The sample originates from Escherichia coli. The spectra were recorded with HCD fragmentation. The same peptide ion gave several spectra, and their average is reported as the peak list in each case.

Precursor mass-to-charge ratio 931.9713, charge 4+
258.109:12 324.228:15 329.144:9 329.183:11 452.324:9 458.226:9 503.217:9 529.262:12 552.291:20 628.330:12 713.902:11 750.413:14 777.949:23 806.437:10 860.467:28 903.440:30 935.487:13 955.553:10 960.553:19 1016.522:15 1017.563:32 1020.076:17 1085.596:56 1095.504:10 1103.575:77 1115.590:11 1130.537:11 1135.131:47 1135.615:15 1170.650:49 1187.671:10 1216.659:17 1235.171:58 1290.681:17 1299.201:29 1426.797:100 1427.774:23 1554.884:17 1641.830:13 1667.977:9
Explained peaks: 903.440 [y7], 1016.522 [y8 +L], 1115.590 [y9 +V], 1641.830 [y14]
Candidate: ALMM[+15.9949]STNNILSPAN[+0.9840]GEPIIVPSQDVVLGLYYMTR
Est. probability: 30%
Alternative assignments: ALM[+15.9949]MSTNNILSPAN[+0.9840]GEPIIVPSQDVVLGLYYMTR - 20%